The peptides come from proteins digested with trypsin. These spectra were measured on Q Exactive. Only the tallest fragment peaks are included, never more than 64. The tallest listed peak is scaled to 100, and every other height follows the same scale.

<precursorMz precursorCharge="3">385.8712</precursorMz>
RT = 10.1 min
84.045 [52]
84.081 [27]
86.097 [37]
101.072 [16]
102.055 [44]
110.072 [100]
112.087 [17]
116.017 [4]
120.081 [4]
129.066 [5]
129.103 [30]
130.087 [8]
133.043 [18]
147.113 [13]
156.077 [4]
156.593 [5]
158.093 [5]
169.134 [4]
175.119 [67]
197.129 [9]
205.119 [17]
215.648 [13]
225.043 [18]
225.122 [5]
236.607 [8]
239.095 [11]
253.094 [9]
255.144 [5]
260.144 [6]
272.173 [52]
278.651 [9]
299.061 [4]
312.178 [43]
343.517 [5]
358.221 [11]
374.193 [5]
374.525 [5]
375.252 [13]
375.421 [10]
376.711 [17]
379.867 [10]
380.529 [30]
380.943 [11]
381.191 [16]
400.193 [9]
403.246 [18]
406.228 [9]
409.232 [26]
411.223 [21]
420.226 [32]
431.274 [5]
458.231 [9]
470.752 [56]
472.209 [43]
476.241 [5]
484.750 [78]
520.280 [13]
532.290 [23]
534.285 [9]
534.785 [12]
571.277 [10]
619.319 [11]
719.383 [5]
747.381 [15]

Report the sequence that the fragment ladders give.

The 3+ precursor ion, m/z 385.8712, has neutral mass 1154.592 Da.

y ions read from the C-terminal end; the starting point is water plus a proton (19.018):
y1 175.119: +156.101 = R
y2 272.173: +97.054 = P
y3 409.232: +137.059 = H
Last y -> MH+ (whole peptide): 746.37 = a stretch of undetermined residues

The b ions, taken from the N-terminus, build up from a proton (1.007):
b? 403.246: +402.239 = a stretch of undetermined residues
b? 532.290: +129.044 = E
b? 619.319: +87.029 = S
b? 747.381: +128.062 = Q
Spacing between the final b ion and MH+ minus water: 390.21 = a stretch of undetermined residues

Reading, N- to C-terminus: {402.239}ESQHPR (unresolved stretches are given as masses).

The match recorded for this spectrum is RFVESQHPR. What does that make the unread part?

Gap 402.239 -> RFV (402.238)
Peptide mass: 1154.594 Da (calculated).

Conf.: 99%
Fragment assignments:
m/z 110.072: imm(H)
m/z 175.119: y1
m/z 84.045: imm(E-18)
m/z 272.173: y2
m/z 102.055: imm(E)
m/z 409.232: y3
m/z 532.290: b4
m/z 403.246: b3
m/z 205.119: y3^2
m/z 112.087: imm(R-17)
m/z 101.072: imm(Q)
m/z 747.381: b6
m/z 375.252: a3
m/z 619.319: b5
m/z 379.867: precursor-18^3
m/z 158.093: y1-17
m/z 719.383: a6
m/z 255.144: y2-17
m/z 374.193: b6^2
m/z 120.081: imm(F)